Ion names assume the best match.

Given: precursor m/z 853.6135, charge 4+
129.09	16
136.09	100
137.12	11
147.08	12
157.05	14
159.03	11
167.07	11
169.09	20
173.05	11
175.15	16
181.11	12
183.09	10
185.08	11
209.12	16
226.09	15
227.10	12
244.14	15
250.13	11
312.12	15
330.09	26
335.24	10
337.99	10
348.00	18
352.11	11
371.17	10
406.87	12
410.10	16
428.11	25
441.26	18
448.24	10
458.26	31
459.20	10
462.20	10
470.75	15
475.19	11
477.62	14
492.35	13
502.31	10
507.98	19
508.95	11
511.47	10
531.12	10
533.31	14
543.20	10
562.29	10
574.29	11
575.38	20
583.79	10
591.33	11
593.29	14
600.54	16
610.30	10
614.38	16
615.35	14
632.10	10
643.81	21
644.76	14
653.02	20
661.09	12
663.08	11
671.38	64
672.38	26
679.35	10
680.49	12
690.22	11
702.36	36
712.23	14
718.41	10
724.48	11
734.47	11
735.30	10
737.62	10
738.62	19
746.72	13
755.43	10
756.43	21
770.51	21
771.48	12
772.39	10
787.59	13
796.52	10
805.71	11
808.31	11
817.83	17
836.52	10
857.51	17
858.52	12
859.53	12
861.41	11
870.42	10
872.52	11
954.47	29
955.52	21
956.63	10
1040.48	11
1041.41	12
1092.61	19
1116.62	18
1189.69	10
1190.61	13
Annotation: no assignments
Peptide: not identified

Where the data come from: Organism: Mus musculus. MS used: Orbitrap Fusion Lumos. Expect fragment mass errors of up to 0.5 m/z.